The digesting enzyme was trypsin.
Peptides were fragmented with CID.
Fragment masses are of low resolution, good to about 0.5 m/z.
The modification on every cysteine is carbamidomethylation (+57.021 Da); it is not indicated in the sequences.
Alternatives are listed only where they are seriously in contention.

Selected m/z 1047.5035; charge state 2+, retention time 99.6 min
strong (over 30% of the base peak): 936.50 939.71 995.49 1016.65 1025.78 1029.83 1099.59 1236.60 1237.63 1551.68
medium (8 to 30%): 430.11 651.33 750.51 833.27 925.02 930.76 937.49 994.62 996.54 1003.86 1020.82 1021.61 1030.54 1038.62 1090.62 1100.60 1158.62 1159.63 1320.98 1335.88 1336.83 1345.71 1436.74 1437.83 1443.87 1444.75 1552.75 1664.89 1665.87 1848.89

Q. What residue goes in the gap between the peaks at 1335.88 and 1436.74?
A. The peaks are 100.86 apart, matching threonine (T) with residue mass 101.05.

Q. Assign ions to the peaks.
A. y5 = 651.33, y6 +V = 750.51, y8 +GE = 936.50, y9 +Y = 1099.59, y10 +H = 1236.60, y11 +V = 1335.88, y12 +T = 1436.74, y13 +D = 1551.68, y14 +I = 1664.89, y14 2+ = 833.27, y16 2+ +NV = 939.71, b4 = 430.11, b9 = 995.49, b10 +Y = 1158.62, b16 = 1848.89, b16 2+ = 925.02, parent-H2O 2+ = 1038.62, y8 iso1 = 937.49, b9 iso1 = 996.54, y9 iso1 = 1100.60, b10 iso1 = 1159.63, y10 iso1 = 1237.63, y11 iso1 = 1336.83, y12 iso1 = 1437.83, y13 iso1 = 1552.75, y14 iso1 = 1665.87

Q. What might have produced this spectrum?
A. TDNVIDTVHYGEVFEEVK (prob. 0.99)

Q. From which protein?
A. Dihydroneopterin aldolase (folB, P56740), residues 45 to 62.

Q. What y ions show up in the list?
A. y5, y6, y8, y9, y10, y11, y12, y13, y14 and y16.

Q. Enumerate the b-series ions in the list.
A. b4, b9, b10 and b16.

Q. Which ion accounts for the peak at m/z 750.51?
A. m/z 750.51 = y6; the last 6 residues (VFEEVK), charge 1+.